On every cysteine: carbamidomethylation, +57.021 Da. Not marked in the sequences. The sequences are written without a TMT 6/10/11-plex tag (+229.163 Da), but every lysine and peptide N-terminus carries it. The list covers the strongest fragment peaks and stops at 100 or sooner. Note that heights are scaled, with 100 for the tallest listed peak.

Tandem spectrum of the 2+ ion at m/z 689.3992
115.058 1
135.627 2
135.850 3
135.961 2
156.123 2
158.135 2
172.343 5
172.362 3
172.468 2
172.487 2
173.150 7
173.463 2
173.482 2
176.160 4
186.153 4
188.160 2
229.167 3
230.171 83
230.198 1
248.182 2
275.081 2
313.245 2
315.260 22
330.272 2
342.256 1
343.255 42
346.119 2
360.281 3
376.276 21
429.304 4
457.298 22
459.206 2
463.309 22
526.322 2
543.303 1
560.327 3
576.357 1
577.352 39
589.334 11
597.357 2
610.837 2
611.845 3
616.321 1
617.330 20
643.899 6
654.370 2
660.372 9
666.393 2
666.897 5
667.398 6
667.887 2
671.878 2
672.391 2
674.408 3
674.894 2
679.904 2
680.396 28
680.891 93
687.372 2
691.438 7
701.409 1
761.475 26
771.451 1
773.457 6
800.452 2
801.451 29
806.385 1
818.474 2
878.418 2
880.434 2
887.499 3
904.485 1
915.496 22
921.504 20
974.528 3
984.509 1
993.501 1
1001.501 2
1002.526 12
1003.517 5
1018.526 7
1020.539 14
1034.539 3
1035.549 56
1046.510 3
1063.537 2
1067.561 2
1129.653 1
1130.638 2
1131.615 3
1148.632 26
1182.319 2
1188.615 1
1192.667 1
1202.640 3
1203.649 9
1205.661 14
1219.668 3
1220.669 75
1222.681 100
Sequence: LNCALNSK [high]
Monoisotopic mass: 1376.7852 Da | Protein: Calcium-transporting ATPase (CHLRE_12g505350v5, A0A2K3D2Z5)
Peaks accounted for:
* 680.891 = parent-NH3++
* 230.171 = intact tag
* 1035.549 = y7+
* 343.255 = b1+
* 577.352 = y3+
* 801.451 = b5+
* 680.396 = parent-H2O++
* 761.475 = y5+
* 457.298 = b2+
* 463.309 = y2+
* 315.260 = a1+
* 915.496 = b6+
* 376.276 = y1+
* 921.504 = y6+
* 617.330 = b3+
* 1002.526 = b7+
* 589.334 = a3+
* 1018.526 = y7-NH3+
* 773.457 = a5+
* 429.304 = a2+
* 560.327 = y3-NH3+
* 887.499 = a6+
* 974.528 = a7+
* 346.119 = int NCA
* 275.081 = int NC
* 459.206 = int NCAL
* 904.485 = y6-NH3+
* 984.509 = b7-H2O+

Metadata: This one is from Chlamydomonas reinhardtii. Cells grown in TAP or nitrogen-free TAP under continuous light at 25 °C; extracellular vesicles isolated from culture medium and proteins analysed by LC-MS/MS on an Orbitrap Fusion. The sample was digested using trypsin. The instrument in this experiment was Orbitrap Fusion; ions were fragmented by HCD.